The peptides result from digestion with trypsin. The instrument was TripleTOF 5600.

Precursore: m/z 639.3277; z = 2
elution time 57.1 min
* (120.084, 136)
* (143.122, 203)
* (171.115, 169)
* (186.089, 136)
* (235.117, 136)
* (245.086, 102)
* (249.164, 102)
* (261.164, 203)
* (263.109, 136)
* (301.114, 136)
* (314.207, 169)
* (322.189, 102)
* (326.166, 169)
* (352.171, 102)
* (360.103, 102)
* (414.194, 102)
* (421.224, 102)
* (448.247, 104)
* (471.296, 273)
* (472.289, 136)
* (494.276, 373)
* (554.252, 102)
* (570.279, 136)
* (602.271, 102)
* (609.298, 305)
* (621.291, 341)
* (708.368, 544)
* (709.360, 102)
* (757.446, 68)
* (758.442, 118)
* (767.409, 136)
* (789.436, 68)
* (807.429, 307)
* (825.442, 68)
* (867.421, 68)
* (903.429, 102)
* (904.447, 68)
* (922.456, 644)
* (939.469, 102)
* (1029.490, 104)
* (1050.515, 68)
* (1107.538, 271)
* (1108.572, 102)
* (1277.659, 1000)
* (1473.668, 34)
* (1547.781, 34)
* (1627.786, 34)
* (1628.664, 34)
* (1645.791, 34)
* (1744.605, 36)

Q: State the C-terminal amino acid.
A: Residue: arginine (R).

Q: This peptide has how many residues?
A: It contains 12 residues.

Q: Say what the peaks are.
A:
* 322.189 = y2+ +FR
* 494.276 = y4+ +TA
* 609.298 = y5+ +D
* 708.368 = y6+ +V
* 807.429 = y7+ +V
* 922.456 = y8+ +D
* 1050.515 = y9+ +Q
* 1107.538 = y10+ +G
* 171.115 = b2+ +GL
* 570.279 = b6+
* 789.436 = y7-H2O+
* 904.447 = y8-H2O+
* 867.421 = b9-H2O+
* 301.114 = internal GQD
* 414.194 = internal LGQD

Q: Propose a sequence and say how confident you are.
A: GLGQDVVDTAFR 99%

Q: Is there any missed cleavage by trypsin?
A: It has none.

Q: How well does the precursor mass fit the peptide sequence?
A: Theoretical m/z 639.3279; mass error -0.2 ppm.

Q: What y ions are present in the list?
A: y2, y4, y5, y6, y7, y8, y9 and y10.